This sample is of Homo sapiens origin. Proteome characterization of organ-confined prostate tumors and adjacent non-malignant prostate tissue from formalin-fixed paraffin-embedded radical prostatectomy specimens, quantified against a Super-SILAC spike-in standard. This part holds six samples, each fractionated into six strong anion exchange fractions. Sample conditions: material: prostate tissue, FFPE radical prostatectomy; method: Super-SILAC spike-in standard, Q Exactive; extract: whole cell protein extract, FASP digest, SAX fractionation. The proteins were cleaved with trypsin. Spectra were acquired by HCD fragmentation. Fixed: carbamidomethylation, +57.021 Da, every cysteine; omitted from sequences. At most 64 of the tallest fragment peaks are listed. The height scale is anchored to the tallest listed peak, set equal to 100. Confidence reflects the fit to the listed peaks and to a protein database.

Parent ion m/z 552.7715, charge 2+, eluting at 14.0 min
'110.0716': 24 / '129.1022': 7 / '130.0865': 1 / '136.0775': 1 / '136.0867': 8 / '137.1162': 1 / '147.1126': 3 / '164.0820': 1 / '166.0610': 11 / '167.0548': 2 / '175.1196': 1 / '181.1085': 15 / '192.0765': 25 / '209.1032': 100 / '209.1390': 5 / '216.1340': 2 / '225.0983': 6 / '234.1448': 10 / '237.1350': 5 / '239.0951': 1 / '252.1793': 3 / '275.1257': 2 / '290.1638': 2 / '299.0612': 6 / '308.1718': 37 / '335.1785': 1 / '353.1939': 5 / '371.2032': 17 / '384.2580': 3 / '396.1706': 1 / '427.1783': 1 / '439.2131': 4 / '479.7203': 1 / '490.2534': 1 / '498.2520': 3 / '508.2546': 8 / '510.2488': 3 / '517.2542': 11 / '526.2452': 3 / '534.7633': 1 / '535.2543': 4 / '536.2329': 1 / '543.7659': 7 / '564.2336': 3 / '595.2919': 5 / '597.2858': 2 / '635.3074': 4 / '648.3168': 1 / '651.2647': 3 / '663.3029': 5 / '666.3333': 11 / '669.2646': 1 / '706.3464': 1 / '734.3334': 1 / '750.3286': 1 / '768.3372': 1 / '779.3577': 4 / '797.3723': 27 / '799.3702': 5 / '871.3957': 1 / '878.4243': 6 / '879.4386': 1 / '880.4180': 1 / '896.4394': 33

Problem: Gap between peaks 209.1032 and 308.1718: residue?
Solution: The match is valine (V): gap 99.0686, residue mass 99.0684.

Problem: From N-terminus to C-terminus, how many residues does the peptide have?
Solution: Residue count: 10.

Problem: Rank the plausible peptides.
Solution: AHVMASHHSK
Match probability: 99%

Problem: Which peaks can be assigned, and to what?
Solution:
- b2, 209.1032
- b3, 308.1718
- y8, 896.4394
- y7, 797.3723
- immonium H, 110.0716
- y3, 371.2032
- a2, 181.1085
- y6, 666.3333
- y9 2+, 517.2542
- y2, 234.1448
- y1-H2O, 129.1022
- parent-H2O 2+, 543.7659
- SH internal, 225.0983
- y8-H2O, 878.4243
- y5, 595.2919
- HV-CO internal, 209.1390
- HV internal, 237.1350
- y3-H2O, 353.1939
- y7-H2O, 779.3577
- b4, 439.2131
- y1, 147.1126
- b5, 510.2488
- b3-H2O, 290.1638
- HH internal, 275.1257
- b6, 597.2858
- y2-H2O, 216.1340
- MASH internal, 427.1783
- a7, 706.3464
- y1-NH3, 130.0865
- y6-H2O, 648.3168
- b8, 871.3957
- b9 2+, 479.7203
- b7, 734.3334
- y4-H2O, 490.2534

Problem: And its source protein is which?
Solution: Melanophilin (MLPH, Q9BV36), residues 321 to 330.

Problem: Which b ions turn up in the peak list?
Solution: b2, b3, b4, b5, b6, b7, b8 and b9.

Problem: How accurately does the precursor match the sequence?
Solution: The theoretical m/z is 552.7720, which gives an error of -0.9 ppm.

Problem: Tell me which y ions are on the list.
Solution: y1, y2, y3, y5, y6, y7, y8 and y9.